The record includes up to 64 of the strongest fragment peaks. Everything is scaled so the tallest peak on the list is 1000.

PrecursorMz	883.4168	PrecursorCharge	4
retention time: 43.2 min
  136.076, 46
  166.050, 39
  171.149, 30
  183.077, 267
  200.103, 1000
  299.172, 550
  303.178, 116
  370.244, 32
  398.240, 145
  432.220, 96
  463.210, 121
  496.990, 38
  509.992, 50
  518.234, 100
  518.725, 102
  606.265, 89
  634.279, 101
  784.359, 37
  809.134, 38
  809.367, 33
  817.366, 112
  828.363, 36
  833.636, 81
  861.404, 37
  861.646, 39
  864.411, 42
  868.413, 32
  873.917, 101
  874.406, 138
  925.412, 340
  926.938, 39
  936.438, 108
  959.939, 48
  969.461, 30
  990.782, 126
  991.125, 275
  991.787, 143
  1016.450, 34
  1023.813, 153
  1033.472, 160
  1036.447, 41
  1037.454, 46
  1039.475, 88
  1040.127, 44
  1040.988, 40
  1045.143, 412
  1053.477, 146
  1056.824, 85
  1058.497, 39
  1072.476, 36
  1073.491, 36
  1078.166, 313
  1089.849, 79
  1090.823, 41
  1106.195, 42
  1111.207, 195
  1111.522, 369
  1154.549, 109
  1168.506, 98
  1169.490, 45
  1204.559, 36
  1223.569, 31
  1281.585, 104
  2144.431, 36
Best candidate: AQVVYYSEM[Oxidation]HKIFGDLSHQLDQPGHSDEQR - near certain, 99%
PTMs: oxidation on M9; Chemical formula: C153H228N44O51S; Calculated monoisotopic mass: 3529.6321 Da; Error: +1.7 ppm; Source protein: Bridging integrator 3 (BIN3, Q9NQY0); Organism: Homo sapiens; Observed mass: 3529.638 Da; Residues whose order the peaks leave open: A1-Q2, S7-E8, M9-I12, G14-D15, S17-Q19, G24-H25, S26-D27, Q29-R30
Annotation: 303.178 = y2, 432.220 = y3, 634.279 = y5, 828.363 = y7, 925.412 = y8, 463.210 = y8^2, 1053.477 = y9, 1168.506 = y10, 1281.585 = y11, 817.366 = y14^2, 873.917 = y15^2, 959.939 = y17^2, 1033.472 = y18^2, 864.411 = y22^3, 936.438 = y24^3, 990.782 = y25^3, 1045.143 = y26^3, 1078.166 = y27^3, 200.103 = b2, 299.172 = b3, 398.240 = b4, 1036.447 = y9-NH3, 518.234 = y9-H2O^2, 518.725 = y9-NH3^2, 183.077 = b2-NH3, 370.244 = a4, 136.076 = imm. Y, 1037.454 = y9-NH3 iso1

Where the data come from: In terms of species, the sample is from Homo sapiens. The proteins were cleaved with trypsin. Fragmentation mode: HCD.